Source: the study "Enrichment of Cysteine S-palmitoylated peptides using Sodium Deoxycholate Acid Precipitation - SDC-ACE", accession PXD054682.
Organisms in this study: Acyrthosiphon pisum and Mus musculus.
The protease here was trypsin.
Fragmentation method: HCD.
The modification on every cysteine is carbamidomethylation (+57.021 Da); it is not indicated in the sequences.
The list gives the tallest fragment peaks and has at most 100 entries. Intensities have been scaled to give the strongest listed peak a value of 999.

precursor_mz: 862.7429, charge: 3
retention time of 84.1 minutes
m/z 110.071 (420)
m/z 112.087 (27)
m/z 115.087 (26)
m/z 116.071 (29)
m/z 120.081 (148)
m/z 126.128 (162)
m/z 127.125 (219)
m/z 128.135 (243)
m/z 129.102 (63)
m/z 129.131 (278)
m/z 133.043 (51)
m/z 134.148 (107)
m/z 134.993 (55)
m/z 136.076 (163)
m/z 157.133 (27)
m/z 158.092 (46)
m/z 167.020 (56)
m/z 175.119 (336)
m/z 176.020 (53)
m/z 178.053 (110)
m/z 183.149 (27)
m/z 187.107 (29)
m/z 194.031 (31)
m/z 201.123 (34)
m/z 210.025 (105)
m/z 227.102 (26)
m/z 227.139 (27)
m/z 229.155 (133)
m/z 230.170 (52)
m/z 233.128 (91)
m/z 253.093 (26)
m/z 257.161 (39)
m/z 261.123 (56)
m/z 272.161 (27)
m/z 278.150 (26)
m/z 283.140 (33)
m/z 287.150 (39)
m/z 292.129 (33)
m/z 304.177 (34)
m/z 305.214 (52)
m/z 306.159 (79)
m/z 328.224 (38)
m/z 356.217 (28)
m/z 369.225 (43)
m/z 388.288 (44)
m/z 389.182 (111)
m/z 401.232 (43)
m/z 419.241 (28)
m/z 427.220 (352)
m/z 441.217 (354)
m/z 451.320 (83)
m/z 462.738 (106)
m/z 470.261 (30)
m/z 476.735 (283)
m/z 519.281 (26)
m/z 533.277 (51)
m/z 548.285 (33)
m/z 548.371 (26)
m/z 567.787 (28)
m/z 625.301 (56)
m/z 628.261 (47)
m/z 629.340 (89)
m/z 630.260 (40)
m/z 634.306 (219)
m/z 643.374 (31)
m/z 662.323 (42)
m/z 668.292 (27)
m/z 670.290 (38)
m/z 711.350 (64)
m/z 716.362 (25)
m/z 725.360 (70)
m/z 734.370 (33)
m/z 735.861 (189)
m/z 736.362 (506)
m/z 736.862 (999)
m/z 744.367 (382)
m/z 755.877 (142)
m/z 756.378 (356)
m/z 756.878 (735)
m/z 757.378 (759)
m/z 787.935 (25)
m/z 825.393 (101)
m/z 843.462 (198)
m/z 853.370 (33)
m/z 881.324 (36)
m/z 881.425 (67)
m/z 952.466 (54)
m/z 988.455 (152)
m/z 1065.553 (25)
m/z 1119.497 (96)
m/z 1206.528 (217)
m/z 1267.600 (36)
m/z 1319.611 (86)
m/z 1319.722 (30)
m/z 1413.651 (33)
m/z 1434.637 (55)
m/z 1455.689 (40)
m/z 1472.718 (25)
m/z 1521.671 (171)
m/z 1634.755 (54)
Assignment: FRIPDDHAISDLSMYNYIEMR
Probability correct: 0.99
Other possibilities: none close
Modifications: none
Molecular formula: C114H172N30O35S2
Calculated mass: 2585.2043 Da
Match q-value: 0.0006
Source protein: Kynurenine 3-monooxygenase (Kmo, Q91WN4)
Stretches of unproven order: F1-R2, I3-D5, I18-E19
Matched peaks:
175.119: y1
306.159: y2
548.285: y4
711.350: y5
825.393: y6
988.455: y7
1119.497: y8
1206.528: y9
1319.611: y10
1434.637: y11
1521.671: y12
1634.755: y13
304.177: b2
629.340: b5
744.367: b6
881.425: b7
441.217: b7^2+
952.466: b8
476.735: b8^2+
1065.553: b9
533.277: b9^2+
1267.600: b11
634.306: b11^2+
734.370: b13^2+
158.092: y1-NH3
287.150: b2-NH3
567.787: b10-H2O^2+
625.301: b11-H2O^2+
725.360: b13-H2O^2+
272.161: internal AIS
110.071: imm(H)
112.087: imm(R-NH3)
120.081: imm(F)
136.076: imm(Y)